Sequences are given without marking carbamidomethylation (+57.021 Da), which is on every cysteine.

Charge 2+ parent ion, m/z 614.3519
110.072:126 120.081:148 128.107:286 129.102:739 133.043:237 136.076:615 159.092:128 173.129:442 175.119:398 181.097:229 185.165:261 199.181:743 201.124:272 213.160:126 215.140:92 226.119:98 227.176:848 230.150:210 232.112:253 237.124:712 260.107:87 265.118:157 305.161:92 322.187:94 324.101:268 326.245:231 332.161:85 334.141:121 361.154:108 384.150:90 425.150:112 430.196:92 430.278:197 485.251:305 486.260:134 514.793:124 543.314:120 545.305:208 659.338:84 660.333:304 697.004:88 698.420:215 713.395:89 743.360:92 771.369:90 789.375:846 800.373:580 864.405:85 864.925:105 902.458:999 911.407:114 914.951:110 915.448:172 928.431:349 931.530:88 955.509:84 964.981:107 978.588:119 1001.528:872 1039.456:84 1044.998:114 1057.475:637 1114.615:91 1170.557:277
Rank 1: LLVIEDDAAIR (0.99)
Calculated mass: 1226.6871 Da
Explained intensity: 36%
Bond coverage: 8 of 10
Protein match: Sigma-54 dependent transcriptional activator (VC_2137, Q9KQ66)
Position in protein: 7-17
Neutral mass: 1226.689 Da
Order taken from the database: A8-I10
Peak labels:
| m/z | ion |
|---|---|
| 175.119 | y1 |
| 199.181 | a2 |
| 227.176 | b2 |
| 326.245 | b3 |
| 430.278 | y4 |
| 545.305 | y5 |
| 660.333 | y6 |
| 771.369 | y7-H2O |
| 789.375 | y7 |
| 902.458 | y8 |
| 1001.528 | y9 |
| 1114.615 | y10 |
Looks chimeric with: VTYCVTKDGEKIEQWEYFR [z=4] - b2 201.124, y2 322.187, y3 485.251, y5 800.373, y6 928.431, y7 1057.475, y8 1170.557

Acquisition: Biological source: Vibrio cholerae O1 biovar El Tor str. N16961. Cleaved with trypsin. The data come from Orbitrap Fusion Lumos.